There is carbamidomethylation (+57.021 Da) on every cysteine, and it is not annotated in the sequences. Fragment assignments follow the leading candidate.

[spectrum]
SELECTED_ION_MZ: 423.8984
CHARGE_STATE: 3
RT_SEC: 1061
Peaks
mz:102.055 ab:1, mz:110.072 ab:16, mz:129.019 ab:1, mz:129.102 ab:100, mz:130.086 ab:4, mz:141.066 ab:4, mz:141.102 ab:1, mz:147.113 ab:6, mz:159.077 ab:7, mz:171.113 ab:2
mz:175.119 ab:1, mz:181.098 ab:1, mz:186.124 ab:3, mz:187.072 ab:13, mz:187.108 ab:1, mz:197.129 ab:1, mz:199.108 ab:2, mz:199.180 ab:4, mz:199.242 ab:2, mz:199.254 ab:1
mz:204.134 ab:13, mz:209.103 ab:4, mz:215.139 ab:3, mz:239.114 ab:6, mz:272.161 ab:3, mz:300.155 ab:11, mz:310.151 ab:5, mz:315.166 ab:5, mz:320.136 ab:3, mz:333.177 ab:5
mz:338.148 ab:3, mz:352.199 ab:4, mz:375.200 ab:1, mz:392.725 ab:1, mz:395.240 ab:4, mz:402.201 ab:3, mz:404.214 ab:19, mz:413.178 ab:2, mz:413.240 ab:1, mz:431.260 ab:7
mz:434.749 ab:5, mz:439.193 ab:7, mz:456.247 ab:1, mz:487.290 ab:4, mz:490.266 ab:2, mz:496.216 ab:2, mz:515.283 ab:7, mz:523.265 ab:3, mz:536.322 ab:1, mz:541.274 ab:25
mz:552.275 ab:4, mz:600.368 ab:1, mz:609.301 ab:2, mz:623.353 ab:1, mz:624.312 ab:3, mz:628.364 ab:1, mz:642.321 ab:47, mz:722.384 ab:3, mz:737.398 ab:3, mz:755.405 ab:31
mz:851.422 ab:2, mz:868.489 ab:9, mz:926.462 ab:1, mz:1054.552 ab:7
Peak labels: 102.055 [immonium E]; 110.072 [immonium H]; 129.102 [y(1)-H2O]; 130.086 [y(1)-NH3]; 147.113 [y(1)]; 159.077 [GE-CO internal]; 186.124 [y(2)-H2O]; 187.072 [GE internal]; 187.108 [y(2)-NH3]; 197.129 [IT-H2O internal]; 199.108 [b(2)-NH3]; 204.134 [y(2)]; 209.103 [HA internal]; 215.139 [IT internal]; 239.114 [TH internal]; 300.155 [GEI internal]; 310.151 [THA internal]; 315.166 [y(3)-H2O]; 320.136 [HAE-H2O internal]; 333.177 [y(3)]; 338.148 [HAE internal]; 352.199 [ITH internal]; 402.201 [b(4)]; 404.214 [y(4)]; 413.240 [GEII internal]; 434.749 [y(8)^2+]; 439.193 [THAE internal]; 487.290 [a(5)]; 490.266 [y(9)-H2O^2+]; 515.283 [b(5)]; 523.265 [y(5)-H2O]; 541.274 [y(5)]; 600.368 [a(6)]; 624.312 [y(6)-H2O]; 628.364 [b(6)]; 642.321 [y(6)]; 737.398 [y(7)-H2O]; 755.405 [y(7)]; 868.489 [y(8)]; 1054.552 [y(10)]
Sequence: SKGEIITHAEGK
Certainty: secure, 99%
Chemical formula: C54H92N16O19
Calculated monoisotopic mass: 1268.6725 Da
Precursor mass error: +0.7 ppm
Explained intensity: 88%
Backbone bonds with an ion: 9 of 11
Protein match: 5'-nucleotidase SurE (surE, A0A0B7GWE1)
Protein positions: 184-195
Neutral mass: 1268.673 Da
Stretches of unproven order: S1-K2, G3-E4

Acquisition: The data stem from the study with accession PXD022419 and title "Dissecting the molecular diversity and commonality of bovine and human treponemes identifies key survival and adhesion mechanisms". Enzyme: trypsin. MS instrument: Q Exactive.